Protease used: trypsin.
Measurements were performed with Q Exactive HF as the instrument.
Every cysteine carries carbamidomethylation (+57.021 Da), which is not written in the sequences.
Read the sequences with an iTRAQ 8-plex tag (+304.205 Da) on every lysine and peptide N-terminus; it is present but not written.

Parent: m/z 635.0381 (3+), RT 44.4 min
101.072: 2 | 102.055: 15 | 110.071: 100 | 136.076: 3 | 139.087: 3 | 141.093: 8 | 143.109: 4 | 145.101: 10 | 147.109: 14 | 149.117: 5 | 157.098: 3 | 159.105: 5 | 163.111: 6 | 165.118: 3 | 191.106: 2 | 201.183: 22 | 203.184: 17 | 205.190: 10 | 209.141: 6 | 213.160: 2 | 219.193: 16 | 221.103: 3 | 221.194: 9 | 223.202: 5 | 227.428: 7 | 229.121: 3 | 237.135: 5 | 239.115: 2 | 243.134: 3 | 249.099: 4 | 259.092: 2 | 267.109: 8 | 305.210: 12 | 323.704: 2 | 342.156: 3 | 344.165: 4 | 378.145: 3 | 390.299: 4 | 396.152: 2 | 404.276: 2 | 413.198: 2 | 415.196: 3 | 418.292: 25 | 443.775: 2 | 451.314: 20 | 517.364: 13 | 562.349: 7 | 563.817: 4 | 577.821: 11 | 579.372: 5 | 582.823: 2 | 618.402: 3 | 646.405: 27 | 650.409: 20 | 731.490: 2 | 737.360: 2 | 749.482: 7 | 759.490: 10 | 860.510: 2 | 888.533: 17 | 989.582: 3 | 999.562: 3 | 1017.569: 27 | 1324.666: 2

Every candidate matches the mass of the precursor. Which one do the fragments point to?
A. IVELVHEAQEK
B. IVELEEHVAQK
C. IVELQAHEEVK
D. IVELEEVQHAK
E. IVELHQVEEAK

B, IVELEEHVAQK. How many b and y ions match? 5 for A, 12 for B, 5 for C, 8 for D and 6 for E.

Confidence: 0.99
Identified fragments: 451.314 -> y1 +K | 579.372 -> y2 +Q | 650.409 -> y3 +A | 749.482 -> y4 +V | 443.775 -> y5^2 +H | 418.292 -> b1 +I | 517.364 -> b2 +V | 646.405 -> b3 +E | 759.490 -> b4 +L | 888.533 -> b5 +E | 1017.569 -> b6 +E | 577.821 -> b7^2 +H | 562.349 -> y2-NH3 | 563.817 -> y7-H2O^2 | 999.562 -> b6-H2O | 390.299 -> a1 | 618.402 -> a3 | 731.490 -> a4 | 989.582 -> a6 | 209.141 -> int(HV-CO) | 237.135 -> int(HV) | 239.115 -> int(EH-CO) | 243.134 -> int(EL) | 249.099 -> int(EH-H2O) | 259.092 -> int(EE) | 267.109 -> int(EH) | 396.152 -> int(EEH) | 101.072 -> imm. Q | 102.055 -> imm. E | 110.071 -> imm. H | 305.210 -> cleaved tag